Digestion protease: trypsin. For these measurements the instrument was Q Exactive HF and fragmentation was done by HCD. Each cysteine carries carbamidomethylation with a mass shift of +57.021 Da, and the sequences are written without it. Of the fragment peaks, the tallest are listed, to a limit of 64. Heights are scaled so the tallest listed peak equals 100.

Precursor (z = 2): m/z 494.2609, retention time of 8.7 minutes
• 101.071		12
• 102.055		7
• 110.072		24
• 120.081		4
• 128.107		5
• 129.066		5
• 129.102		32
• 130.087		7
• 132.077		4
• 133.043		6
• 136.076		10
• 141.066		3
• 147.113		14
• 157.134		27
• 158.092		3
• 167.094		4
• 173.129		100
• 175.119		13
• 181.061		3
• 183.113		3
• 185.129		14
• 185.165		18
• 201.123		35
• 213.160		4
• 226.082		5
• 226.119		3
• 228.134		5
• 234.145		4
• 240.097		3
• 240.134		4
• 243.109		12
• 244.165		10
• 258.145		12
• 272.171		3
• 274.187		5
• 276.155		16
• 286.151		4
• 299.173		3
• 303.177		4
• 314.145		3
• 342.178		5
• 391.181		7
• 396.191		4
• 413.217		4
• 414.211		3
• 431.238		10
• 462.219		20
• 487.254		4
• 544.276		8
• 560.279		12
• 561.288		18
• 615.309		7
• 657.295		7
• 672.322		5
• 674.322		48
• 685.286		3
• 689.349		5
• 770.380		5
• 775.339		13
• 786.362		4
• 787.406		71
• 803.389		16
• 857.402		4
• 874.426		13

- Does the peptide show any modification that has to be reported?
  No modifications to list.

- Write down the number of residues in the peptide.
  9 residues.

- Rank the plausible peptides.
  - LANQVADEK (prob. 99%)

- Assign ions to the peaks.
  101.071 (imm Q), 102.055 (imm E), 129.102 (y1-H2O), 130.087 (y1-NH3), 147.113 (y1), 157.134 (a2), 185.129 (b2), 258.145 (y2-H2O), 276.155 (y2), 299.173 (b3), 314.145 (int ANQ), 342.178 (int NQV), 391.181 (y3), 413.217 (int ANQV), 462.219 (y4), 561.288 (y5), 672.322 (y6-NH3), 689.349 (y6), 786.362 (y7-NH3), 803.389 (y7), 857.402 (y8-NH3), 874.426 (y8)

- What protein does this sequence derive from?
  Elongation factor 1-gamma 2 (TEF4, P36008), residues 69 to 77.

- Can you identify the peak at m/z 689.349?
  m/z: 689.349 | Ion: y6 | Description: the last 6 residues (QVADEK), charge 1+

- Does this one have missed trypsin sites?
  No.